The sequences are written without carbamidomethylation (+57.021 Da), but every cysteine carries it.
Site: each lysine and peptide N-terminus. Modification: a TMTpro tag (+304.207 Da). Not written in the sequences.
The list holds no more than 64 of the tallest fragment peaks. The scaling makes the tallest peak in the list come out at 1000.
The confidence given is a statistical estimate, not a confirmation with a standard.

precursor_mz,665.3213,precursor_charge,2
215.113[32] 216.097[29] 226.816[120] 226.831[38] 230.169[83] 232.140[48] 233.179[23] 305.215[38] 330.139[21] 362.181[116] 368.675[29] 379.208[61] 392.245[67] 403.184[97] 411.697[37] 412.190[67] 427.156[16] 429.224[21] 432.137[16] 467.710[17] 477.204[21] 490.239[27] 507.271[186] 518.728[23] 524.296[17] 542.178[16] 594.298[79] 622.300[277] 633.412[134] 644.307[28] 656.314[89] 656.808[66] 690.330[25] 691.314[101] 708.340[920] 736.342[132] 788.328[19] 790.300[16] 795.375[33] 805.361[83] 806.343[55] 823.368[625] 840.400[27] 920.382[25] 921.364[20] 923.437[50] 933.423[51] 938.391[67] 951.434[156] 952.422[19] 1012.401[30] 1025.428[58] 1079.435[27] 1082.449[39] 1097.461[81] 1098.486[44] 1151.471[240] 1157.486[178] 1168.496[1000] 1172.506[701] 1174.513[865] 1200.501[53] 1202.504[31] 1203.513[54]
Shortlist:
  SDDNSQFGR (99%)
Modifications: only the fixed ones | Mass error: -0.1 ppm | Backbone bonds with an ion: 7 of 8 | Order not fixed by the main ion series: G8-R9
Peak annotations:
708.340	y6
823.368	b5
622.300	b3
507.271	b2
951.434	b6
736.342	b4
362.181	y3-NH3
691.314	y6-NH3
403.184	y7-H2O++
656.314	parent-H2O++
805.361	b5-H2O
594.298	y5
392.245	b1
412.190	y7++
938.391	y8
656.808	parent-NH3++
379.208	y3
806.343	b5-NH3
933.423	b6-H2O
923.437	a6
232.140	y2
1098.486	b7
305.215	intact tag
795.375	a5
215.113	y2-NH3
216.097	internal SQ
490.239	y4-NH3
690.330	y6-H2O
920.382	y8-H2O
330.139	internal NSQ
921.364	y8-NH3
432.137	internal DDNS

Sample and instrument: The digesting enzyme was trypsin. Instrument = Orbitrap Fusion Lumos.